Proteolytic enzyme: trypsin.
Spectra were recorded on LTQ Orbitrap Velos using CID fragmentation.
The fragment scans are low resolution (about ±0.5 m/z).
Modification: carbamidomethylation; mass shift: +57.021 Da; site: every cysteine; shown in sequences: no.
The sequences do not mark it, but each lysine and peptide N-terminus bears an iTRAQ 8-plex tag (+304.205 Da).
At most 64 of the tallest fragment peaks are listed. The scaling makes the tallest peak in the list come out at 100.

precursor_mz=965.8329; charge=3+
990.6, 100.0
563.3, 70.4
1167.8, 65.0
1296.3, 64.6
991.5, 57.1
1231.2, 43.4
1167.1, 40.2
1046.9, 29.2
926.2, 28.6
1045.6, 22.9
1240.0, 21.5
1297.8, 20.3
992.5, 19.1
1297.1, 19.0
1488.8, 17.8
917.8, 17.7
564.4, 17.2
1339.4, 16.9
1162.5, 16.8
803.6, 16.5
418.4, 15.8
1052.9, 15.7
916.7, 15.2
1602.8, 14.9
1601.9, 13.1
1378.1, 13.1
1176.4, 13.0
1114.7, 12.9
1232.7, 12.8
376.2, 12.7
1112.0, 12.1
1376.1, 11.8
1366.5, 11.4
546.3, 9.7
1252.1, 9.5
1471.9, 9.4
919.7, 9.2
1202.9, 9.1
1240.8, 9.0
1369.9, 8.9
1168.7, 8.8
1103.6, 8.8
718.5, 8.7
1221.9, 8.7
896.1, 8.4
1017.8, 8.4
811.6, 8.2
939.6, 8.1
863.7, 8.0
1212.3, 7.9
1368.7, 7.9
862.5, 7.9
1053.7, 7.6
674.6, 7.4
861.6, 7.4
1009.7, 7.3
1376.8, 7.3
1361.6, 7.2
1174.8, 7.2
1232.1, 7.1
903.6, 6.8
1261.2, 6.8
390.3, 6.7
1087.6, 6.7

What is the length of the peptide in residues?
It contains 23 residues.

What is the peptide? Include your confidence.
LQQELESFRGQLGDAGALDAVW[Dioxidation]R (0.90)

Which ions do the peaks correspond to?
y2-NH3 at 376.2, a1 at 390.3, b1 at 418.4, b2 or y4-NH3 at 546.3, y4 at 563.3, y4 M+1 at 564.4, b3 at 674.6, b9++ at 718.5, b4 at 803.6, y7 at 862.5, b13++ at 896.1, b5 at 916.7, y8 at 919.7, y17++ at 926.2, y9 at 990.6, y9 M+1 at 991.5, b16++ at 1017.8, b6 at 1045.6, y19++ at 1046.9, y10-H2O at 1087.6, y20++ at 1112.0, b7-H2O at 1114.7, y11 at 1162.5, b19++ at 1167.1, b20++ at 1202.9, y22++ at 1240.0, b21++ at 1252.1, b22++ at 1361.6

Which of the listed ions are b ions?
b1, b3, b4, b5, b6, b9, b13, b16, b19, b20, b21 and b22.

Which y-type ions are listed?
y4, y7, y8, y9, y11, y17, y19, y20 and y22.

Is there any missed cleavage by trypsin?
n = 1; after R9.